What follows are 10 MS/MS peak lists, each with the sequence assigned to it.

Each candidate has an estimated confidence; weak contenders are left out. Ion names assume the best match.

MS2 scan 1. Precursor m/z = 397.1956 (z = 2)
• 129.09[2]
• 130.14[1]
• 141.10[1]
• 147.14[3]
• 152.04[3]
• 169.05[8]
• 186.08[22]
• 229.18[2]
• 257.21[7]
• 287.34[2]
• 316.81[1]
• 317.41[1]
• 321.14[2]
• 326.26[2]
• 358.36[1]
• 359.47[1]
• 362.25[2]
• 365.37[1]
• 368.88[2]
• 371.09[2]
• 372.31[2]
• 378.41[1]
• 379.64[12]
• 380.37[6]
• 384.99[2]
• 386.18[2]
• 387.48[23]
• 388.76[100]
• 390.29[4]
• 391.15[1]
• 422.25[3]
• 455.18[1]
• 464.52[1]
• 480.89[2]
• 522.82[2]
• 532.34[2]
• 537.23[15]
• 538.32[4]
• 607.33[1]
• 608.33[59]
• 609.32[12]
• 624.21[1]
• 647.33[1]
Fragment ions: 147.14 is y1 +K, 422.25 is y4 +GFA, 537.23 is y5 +D, 608.33 is y6 +A, 368.88 is y7++ +Q, 186.08 is b2 +GQ, 257.21 is b3 +A, 129.09 is y1-H2O, 169.05 is b2-NH3, 229.18 is a3, 538.32 is y5 isotope, 609.32 is y6 isotope
Sequence: GQADGFAK
Est. probability: 0.98

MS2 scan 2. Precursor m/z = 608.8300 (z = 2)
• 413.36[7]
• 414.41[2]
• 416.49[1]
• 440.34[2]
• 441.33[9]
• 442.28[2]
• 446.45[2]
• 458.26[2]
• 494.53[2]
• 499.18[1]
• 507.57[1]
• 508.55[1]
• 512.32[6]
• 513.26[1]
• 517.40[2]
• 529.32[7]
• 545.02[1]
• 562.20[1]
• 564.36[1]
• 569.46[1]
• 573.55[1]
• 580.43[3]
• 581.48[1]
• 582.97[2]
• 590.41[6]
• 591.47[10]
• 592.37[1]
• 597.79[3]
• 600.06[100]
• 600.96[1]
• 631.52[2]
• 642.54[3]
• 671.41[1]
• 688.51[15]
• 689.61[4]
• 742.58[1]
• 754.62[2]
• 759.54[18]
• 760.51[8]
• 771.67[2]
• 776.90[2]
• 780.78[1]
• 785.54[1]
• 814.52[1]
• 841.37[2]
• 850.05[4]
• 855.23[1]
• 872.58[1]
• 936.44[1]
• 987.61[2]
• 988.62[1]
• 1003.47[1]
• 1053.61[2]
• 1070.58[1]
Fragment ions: 446.45 is y4, 517.40 is y5 +A, 631.52 is y6 +N, 688.51 is y7 +G, 759.54 is y8 +A, 494.53 is y10++ +DI, 529.32 is b5, 441.33 is b4-NH3, 512.32 is b5-NH3, 841.37 is b9-NH3, 600.06 is p-H2O++, 442.28 is b4-NH3 isotope, 513.26 is b5-NH3 isotope, 689.61 is y7 isotope, 760.51 is y8 isotope
Sequence: QTDIAGNASIVK
Est. probability: 0.99

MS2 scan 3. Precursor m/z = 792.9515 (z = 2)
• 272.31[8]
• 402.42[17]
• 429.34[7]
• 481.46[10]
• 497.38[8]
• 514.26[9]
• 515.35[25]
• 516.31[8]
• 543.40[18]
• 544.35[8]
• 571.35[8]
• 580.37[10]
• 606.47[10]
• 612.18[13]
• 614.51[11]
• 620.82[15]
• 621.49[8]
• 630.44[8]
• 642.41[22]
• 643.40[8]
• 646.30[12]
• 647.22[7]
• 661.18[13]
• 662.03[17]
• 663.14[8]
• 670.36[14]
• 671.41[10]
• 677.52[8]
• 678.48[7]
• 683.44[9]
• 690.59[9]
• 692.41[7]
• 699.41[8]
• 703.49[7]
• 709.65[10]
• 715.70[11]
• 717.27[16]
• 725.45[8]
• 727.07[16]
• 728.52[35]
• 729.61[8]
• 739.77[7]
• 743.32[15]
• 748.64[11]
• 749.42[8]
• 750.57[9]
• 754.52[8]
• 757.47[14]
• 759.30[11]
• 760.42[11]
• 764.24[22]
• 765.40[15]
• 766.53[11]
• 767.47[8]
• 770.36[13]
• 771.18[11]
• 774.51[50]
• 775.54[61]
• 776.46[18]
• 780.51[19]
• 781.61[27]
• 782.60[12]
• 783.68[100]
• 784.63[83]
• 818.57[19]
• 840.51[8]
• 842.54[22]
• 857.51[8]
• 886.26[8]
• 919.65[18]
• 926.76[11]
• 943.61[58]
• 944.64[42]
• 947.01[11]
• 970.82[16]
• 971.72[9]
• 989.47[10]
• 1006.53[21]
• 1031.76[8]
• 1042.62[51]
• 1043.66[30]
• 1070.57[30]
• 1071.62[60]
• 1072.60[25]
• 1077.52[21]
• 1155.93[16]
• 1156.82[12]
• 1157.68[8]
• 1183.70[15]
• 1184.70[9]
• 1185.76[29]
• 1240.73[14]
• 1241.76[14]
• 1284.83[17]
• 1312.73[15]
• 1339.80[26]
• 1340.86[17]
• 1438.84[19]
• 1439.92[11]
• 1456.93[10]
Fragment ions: 402.42 is y4, 614.51 is y6 +VI, 728.52 is y8 +GG, 842.54 is y9 +N, 943.61 is y10 +T, 1042.62 is y11 +V, 1284.83 is y13 +EI, 1456.93 is y15 +GD, 543.40 is b5, 642.41 is b6 +V, 743.32 is b7 +T, 857.51 is b8 +N, 429.34 is b8++, 1070.57 is b11 +GGV, 1183.70 is b12 +I, 1240.73 is b13 +G, 1339.80 is b14 +V, 1438.84 is b15 +V, 497.38 is y5-H2O, 725.45 is b7-H2O, 840.51 is b8-NH3, 515.35 is y5 or a5, 783.68 is p-H2O++, 544.35 is b5 isotope, 643.40 is b6 isotope, 729.61 is y8 isotope, 944.64 is y10 isotope, 1043.66 is y11 isotope, 1184.70 is b12 isotope, 1241.76 is b13 isotope, 1340.86 is b14 isotope, 1439.92 is b15 isotope
Sequence: KGDEIVTNGGVIGVVK
Est. probability: 0.99

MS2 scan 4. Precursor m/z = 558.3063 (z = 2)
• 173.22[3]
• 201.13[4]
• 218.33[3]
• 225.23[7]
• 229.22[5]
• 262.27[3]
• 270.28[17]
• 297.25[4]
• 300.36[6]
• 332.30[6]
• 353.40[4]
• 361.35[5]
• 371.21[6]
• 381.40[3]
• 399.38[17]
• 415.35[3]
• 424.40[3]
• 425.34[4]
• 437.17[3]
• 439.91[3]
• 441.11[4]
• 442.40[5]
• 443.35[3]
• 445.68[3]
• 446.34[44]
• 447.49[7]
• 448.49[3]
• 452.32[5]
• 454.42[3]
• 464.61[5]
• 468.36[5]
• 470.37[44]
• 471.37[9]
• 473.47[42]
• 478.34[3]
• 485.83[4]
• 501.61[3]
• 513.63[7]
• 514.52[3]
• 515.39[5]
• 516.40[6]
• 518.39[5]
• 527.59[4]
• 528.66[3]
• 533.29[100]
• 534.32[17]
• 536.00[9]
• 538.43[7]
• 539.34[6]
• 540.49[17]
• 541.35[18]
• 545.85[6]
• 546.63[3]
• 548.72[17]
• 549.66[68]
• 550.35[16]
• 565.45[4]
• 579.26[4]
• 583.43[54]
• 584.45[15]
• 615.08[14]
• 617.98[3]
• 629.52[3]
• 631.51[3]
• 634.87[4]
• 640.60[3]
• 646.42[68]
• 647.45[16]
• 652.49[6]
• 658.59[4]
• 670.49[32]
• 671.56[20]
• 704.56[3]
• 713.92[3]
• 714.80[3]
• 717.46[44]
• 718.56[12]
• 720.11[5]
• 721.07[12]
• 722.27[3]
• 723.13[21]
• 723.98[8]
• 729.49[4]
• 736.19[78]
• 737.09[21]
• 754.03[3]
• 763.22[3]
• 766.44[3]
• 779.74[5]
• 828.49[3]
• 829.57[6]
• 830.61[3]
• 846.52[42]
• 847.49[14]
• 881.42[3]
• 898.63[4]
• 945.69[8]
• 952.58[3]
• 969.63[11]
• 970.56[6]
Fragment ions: 218.33 is y2 +AK, 332.30 is y3 +N, 446.34 is y4 +N, 533.29 is y5 +S, 646.42 is y6 +I, 717.46 is y7 +A, 846.52 is y8 +E, 473.47 is y9++ +V, 270.28 is b3 +GLV, 399.38 is b4 +E, 470.37 is b5 +A, 583.43 is b6 +I, 670.49 is b7 +S, 898.63 is b9 +NN, 969.63 is b10 +A, 515.39 is y5-H2O, 828.49 is y8-H2O, 452.32 is b5-H2O, 565.45 is b6-H2O, 652.49 is b7-H2O, 952.58 is b10-NH3, 549.66 is p-H2O++, 447.49 is y4 isotope, 471.37 is b5 isotope, 534.32 is y5 isotope, 584.45 is b6 isotope, 647.45 is y6 isotope, 718.56 is y7 isotope, 847.49 is y8 isotope, 970.56 is b10 isotope
Sequence: GLVEAISNNAK
Est. probability: 0.99

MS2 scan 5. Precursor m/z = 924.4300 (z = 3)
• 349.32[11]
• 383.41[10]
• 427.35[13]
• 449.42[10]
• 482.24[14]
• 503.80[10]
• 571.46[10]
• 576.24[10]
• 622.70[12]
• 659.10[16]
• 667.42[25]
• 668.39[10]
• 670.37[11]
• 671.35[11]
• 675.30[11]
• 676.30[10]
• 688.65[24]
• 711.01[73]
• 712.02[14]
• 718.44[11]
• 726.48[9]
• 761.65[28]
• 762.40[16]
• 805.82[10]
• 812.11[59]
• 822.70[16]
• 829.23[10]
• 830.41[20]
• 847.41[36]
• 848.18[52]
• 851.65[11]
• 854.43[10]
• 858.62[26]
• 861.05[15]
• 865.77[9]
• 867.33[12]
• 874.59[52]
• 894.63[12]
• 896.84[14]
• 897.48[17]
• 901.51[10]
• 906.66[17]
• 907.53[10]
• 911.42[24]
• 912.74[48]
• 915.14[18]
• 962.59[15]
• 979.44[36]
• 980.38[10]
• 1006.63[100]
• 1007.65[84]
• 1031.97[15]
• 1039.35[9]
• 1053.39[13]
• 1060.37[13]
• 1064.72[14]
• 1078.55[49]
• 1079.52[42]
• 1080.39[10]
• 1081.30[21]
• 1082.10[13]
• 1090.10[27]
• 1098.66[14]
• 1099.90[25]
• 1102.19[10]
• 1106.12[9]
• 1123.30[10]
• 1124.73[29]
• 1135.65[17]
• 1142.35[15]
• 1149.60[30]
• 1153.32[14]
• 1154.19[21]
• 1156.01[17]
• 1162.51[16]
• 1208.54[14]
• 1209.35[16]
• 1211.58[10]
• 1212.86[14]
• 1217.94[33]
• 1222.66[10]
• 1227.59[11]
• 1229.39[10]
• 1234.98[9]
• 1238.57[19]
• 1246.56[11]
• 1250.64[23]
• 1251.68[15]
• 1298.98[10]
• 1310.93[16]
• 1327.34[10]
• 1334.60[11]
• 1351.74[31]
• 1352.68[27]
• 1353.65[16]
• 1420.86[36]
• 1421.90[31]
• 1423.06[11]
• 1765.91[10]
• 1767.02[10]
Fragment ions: 349.32 is y3 +SDK, 1006.63 is y9, 1135.65 is y10 +E, 1222.66 is y11 +S, 1420.86 is y13 +PT, 711.01 is y13++, 761.65 is y14++ +T, 812.11 is y15++ +T, 847.41 is y16++ +A, 962.59 is y18++ +MV, 979.44 is b10, 1078.55 is b11 +V, 1149.60 is b12 +A, 1250.64 is b13 +T, 1351.74 is b14 +T, 1765.91 is b18, 1098.66 is b22++, 830.41 is b9-H2O, 667.42 is b14-H2O++, 874.59 is b18-H2O++, 576.24 is y5 or b6-NH3, 980.38 is b10 isotope, 1079.52 is b11 isotope, 1251.68 is b13 isotope, 1352.68 is b14 isotope, 1421.90 is y13 isotope, 1767.02 is b18 isotope
Sequence: DGFEGSPSAMVATTPTSEPSFVNLSDK
Est. probability: 0.99

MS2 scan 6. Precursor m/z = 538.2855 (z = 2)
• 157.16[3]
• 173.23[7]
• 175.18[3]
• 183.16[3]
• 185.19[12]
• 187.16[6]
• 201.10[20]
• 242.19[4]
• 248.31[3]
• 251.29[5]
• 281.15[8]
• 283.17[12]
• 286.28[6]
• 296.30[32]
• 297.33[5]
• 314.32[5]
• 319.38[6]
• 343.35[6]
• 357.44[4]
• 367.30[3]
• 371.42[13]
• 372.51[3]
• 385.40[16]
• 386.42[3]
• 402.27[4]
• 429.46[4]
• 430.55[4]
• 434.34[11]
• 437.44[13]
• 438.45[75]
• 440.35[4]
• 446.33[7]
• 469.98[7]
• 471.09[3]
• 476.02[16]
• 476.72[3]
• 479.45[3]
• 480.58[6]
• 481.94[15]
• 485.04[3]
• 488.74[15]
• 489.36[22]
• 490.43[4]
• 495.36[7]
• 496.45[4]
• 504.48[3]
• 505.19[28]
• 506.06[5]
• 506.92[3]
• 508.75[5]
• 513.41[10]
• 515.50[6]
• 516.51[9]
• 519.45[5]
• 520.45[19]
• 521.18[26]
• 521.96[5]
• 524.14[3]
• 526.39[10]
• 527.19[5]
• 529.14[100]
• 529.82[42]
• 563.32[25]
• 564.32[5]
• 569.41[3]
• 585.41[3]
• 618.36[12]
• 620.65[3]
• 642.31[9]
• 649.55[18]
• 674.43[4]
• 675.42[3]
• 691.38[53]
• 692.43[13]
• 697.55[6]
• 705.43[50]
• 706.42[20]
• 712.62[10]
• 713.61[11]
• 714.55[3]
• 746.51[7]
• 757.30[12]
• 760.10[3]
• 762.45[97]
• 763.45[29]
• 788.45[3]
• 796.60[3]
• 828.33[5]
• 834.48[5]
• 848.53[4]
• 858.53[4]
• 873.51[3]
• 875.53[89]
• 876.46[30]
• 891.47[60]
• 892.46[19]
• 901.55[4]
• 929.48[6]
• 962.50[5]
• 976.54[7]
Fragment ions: 248.31 is y2 +TK, 319.38 is y3 +A, 434.34 is y4 +D, 563.32 is y5 +E, 691.38 is y6 +Q, 762.45 is y7 +A, 875.53 is y8 +I, 438.45 is y8++, 976.54 is y9 +T, 488.74 is y9++, 201.10 is b2 +VT, 314.32 is b3 +I, 385.40 is b4 +A, 513.41 is b5 +Q, 642.31 is b6 +E, 757.30 is b7 +D, 929.48 is b9 +AT, 183.16 is b2-H2O, 296.30 is b3-H2O, 367.30 is b4-H2O, 495.36 is b5-H2O, 173.23 is a2, 286.28 is a3, 901.55 is a9, 529.14 is p-H2O++, 386.42 is b4 isotope, 564.32 is y5 isotope, 692.43 is y6 isotope, 763.45 is y7 isotope, 876.46 is y8 isotope
Sequence: VTIAQEDATK
Est. probability: 0.99

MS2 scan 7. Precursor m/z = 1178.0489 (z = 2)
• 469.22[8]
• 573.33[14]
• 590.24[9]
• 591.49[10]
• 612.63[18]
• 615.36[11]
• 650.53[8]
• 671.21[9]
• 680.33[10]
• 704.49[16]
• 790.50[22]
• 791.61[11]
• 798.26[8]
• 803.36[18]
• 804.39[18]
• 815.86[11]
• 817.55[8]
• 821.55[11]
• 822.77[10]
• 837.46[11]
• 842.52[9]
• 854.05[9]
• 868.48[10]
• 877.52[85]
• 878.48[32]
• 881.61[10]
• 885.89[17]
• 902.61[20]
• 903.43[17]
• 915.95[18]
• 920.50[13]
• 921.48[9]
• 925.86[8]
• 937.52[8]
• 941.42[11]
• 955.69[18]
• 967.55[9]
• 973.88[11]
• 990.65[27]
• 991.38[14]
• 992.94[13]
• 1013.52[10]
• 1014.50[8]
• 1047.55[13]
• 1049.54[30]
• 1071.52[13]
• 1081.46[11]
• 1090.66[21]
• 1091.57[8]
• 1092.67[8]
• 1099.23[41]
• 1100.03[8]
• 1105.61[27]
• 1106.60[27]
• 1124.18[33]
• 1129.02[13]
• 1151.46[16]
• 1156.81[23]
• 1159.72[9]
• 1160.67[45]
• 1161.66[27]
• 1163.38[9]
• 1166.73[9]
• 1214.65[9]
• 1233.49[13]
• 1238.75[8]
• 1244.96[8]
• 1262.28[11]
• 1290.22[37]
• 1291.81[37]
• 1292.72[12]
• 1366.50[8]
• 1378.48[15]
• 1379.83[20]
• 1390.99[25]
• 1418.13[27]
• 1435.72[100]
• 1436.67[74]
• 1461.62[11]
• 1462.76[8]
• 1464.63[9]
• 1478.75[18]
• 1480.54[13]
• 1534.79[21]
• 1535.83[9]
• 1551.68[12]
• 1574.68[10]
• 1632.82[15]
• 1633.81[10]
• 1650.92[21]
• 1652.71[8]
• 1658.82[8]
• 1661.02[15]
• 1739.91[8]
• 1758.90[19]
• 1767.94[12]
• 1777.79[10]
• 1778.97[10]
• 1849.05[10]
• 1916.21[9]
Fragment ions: 590.24 is y5, 790.50 is y7 +SL, 877.52 is y8 +S, 990.65 is y9 +I, 1105.61 is y10 +D, 1291.81 is y11 +W, 1435.72 is y13 +GS, 1534.79 is y14 +V, 1777.79 is y16 +QD, 1099.23 is y20++, 821.55 is b8, 920.50 is b9 +V, 1478.75 is b14, 1652.71 is b16 +SS, 573.33 is y5-NH3, 1632.82 is y15-NH3, 803.36 is b8-H2O, 804.39 is b8-NH3, 1047.55 is b11-NH3, 1461.62 is b14-NH3, 791.61 is y7 isotope, 878.48 is y8 isotope, 921.48 is b9 isotope, 1292.72 is y11 isotope, 1436.67 is y13 isotope, 1462.76 is b14-NH3 isotope, 1535.83 is y14 isotope, 1633.81 is y15-NH3 isotope, 1778.97 is y16 isotope
Sequence: SATGFNQDVGSWDISSLTNAER
Est. probability: 0.99

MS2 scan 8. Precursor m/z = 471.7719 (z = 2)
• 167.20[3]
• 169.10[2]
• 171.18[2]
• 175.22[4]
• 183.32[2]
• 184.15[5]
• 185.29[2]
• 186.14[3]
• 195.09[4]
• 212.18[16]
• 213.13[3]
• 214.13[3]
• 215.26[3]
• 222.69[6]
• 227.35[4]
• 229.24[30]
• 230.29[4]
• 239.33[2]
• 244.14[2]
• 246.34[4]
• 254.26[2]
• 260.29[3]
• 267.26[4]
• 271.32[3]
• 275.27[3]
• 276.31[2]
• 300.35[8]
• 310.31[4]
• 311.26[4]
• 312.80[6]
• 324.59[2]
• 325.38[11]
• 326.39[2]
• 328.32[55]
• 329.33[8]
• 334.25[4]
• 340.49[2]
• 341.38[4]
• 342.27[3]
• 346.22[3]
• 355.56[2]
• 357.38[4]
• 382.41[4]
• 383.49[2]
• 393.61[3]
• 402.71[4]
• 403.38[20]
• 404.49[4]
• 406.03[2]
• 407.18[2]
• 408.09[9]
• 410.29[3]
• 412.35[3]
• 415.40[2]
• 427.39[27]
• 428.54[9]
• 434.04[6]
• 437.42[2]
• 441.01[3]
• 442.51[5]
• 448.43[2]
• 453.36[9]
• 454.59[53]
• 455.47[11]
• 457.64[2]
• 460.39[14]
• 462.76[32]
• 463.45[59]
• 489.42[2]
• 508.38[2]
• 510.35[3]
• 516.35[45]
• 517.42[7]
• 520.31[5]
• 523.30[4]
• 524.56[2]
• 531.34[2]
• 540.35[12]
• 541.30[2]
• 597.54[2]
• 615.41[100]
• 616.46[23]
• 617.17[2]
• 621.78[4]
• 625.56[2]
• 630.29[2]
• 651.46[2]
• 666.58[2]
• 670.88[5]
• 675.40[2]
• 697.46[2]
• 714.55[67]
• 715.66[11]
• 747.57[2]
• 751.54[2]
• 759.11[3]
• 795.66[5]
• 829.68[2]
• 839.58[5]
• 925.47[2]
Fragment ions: 275.27 is y3 +GAK, 346.22 is y4 +A, 403.38 is y5 +G, 516.35 is y6 +I, 615.41 is y7 +V, 714.55 is y8 +V, 229.24 is b2 +NN, 328.32 is b3 +V, 427.39 is b4 +V, 540.35 is b5 +I, 212.18 is b2-NH3, 310.31 is b3-H2O, 410.29 is b4-NH3, 651.46 is b7-NH3, 300.35 is a3, 462.76 is p-H2O++, 404.49 is y5 isotope, 428.54 is b4 isotope, 517.42 is y6 isotope, 541.30 is b5 isotope, 616.46 is y7 isotope, 715.66 is y8 isotope
Sequence: NNVVIGAGAK
Est. probability: 0.99

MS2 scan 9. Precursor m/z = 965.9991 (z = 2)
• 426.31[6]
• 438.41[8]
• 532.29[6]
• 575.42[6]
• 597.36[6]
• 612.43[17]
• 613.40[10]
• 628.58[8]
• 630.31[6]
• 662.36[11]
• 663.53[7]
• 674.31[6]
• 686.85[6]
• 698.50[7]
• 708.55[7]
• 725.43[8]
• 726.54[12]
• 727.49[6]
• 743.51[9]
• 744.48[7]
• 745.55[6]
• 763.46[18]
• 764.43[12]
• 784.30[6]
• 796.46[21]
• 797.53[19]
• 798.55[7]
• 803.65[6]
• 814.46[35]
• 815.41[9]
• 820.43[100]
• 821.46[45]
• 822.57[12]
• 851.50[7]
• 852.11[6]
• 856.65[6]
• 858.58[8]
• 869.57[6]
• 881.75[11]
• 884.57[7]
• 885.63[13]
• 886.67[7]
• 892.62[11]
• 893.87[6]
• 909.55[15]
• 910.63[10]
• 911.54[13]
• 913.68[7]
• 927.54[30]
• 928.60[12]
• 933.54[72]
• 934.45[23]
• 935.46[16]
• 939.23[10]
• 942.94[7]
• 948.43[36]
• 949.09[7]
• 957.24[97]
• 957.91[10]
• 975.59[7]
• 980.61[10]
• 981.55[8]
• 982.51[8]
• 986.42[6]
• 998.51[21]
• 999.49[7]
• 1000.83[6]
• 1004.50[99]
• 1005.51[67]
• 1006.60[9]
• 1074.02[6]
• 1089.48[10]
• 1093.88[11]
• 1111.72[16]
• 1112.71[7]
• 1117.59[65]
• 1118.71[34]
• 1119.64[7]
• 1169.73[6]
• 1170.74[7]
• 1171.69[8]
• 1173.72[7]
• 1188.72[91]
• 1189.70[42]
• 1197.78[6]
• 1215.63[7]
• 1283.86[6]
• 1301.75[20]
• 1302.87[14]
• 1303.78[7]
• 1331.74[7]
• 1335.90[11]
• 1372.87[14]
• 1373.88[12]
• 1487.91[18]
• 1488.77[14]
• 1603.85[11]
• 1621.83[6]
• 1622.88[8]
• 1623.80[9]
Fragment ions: 438.41 is y4, 575.42 is y5 +H, 662.36 is y6 +S, 763.46 is y7 +T, 820.43 is y8 +G, 933.54 is y9 +I, 1004.50 is y10 +A, 1117.59 is y11 +I, 1188.72 is y12 +A, 1301.75 is y13 +L, 1372.87 is y14 +A, 1487.91 is y15 +D, 630.31 is b6, 743.51 is b7 +L, 814.46 is b8 +A, 927.54 is b9 +I, 998.51 is b10 +A, 1111.72 is b11 +I, 1621.83 is b17, 1170.74 is y12-H2O, 1171.69 is y12-NH3, 1283.86 is y13-H2O, 426.31 is b4-H2O, 612.43 is b6-H2O, 725.43 is b7-H2O, 796.46 is b8-H2O, 909.55 is b9-H2O, 980.61 is b10-H2O, 1603.85 is b17-H2O, 957.24 is p-H2O++, 815.41 is b8 isotope, 821.46 is y8 isotope, 910.63 is b9-H2O isotope, 928.60 is b9 isotope, 934.45 is y9 isotope, 999.49 is b10 isotope, 1005.51 is y10 isotope, 1112.71 is b11 isotope, 1118.71 is y11 isotope, 1189.70 is y12 isotope, 1302.87 is y13 isotope, 1373.88 is y14 isotope, 1488.77 is y15 isotope
Sequence: ETNVDALAIAIGTSHGAYK
Est. probability: 0.99

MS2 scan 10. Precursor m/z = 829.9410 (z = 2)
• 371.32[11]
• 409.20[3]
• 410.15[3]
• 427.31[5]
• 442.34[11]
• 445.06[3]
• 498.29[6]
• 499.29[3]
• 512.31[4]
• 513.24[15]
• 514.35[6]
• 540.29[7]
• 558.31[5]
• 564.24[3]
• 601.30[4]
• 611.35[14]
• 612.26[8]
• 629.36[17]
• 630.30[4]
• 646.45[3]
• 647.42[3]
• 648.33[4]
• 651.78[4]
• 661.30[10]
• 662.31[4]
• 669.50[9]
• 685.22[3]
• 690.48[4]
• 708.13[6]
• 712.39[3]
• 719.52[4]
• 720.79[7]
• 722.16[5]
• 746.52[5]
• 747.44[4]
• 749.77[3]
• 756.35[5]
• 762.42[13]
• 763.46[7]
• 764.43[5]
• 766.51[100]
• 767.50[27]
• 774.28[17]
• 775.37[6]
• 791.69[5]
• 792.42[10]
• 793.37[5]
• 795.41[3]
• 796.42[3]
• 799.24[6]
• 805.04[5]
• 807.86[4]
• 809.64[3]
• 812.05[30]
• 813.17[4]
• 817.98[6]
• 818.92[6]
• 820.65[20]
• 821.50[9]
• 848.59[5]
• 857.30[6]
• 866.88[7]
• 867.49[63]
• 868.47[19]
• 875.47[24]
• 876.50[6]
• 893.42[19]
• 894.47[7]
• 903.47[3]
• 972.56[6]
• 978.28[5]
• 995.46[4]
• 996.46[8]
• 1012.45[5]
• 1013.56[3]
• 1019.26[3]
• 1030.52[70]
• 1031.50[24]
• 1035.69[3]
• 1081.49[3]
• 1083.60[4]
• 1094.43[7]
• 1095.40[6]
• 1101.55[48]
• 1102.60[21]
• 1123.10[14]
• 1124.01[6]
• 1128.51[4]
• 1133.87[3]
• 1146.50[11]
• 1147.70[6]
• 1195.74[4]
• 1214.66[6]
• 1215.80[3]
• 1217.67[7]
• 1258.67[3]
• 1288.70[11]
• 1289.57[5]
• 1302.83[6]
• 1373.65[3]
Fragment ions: 371.32 is y3 +PVR, 442.34 is y4 +A, 513.24 is y5 +A, 669.50 is y7 +GV, 766.51 is y8 +P, 867.49 is y9 +T, 1030.52 is y10 +Y, 1101.55 is y11 +A, 1214.66 is y12 +L, 558.31 is b5, 629.36 is b6 +A, 792.42 is b7 +Y, 893.42 is b8 +T, 1146.50 is b11 +PGV, 1217.67 is b12 +A, 1288.70 is b13 +A, 1083.60 is y11-H2O, 540.29 is b5-H2O, 611.35 is b6-H2O, 774.28 is b7-H2O, 875.47 is b8-H2O, 972.56 is b9-H2O, 1128.51 is b11-H2O, 601.30 is a6, 514.35 is y5 isotope, 630.30 is b6 isotope, 767.50 is y8 isotope, 793.37 is b7 isotope, 868.47 is y9 isotope, 876.50 is b8-H2O isotope, 894.47 is b8 isotope, 1031.50 is y10 isotope, 1102.60 is y11 isotope, 1215.80 is y12 isotope, 1289.57 is b13 isotope
Sequence: EDLSLAYTPGVAAPVR
Est. probability: 0.99

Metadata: The study's record names Bathymodiolus thermophilus and Bathymodiolus azoricus. Sample details: material: gill tissue. Peptides were produced with trypsin as the protease. MS2 resolution: low (0.5 m/z tolerance).